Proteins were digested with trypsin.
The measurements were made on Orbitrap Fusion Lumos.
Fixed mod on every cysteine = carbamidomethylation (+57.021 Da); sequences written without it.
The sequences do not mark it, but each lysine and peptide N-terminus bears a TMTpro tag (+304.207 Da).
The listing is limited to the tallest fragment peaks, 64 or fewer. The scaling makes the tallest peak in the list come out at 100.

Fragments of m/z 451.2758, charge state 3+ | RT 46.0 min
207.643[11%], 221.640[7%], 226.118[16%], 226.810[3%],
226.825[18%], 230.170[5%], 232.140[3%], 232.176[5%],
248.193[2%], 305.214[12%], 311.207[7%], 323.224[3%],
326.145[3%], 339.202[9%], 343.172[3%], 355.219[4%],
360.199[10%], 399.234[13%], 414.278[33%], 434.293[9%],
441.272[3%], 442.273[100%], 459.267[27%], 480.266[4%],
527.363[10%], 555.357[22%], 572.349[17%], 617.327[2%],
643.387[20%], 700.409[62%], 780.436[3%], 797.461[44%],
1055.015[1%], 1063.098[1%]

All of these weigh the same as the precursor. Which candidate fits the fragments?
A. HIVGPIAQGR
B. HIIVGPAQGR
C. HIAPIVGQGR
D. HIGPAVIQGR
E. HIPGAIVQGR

It's E: HIPGAIVQGR.

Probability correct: 0.99
Marked peaks: 221.640 is b1++, 226.118 is internal-PGA, 232.140 is y2, 305.214 is cleaved tag, 339.202 is internal-IPGA, 343.172 is y3-NH3, 355.219 is b4++, 360.199 is y3, 399.234 is y8++, 414.278 is a1, 442.273 is b1, 459.267 is y4, 527.363 is a2, 555.357 is b2, 572.349 is y5, 643.387 is y6, 700.409 is y7, 780.436 is y8-NH3, 797.461 is y8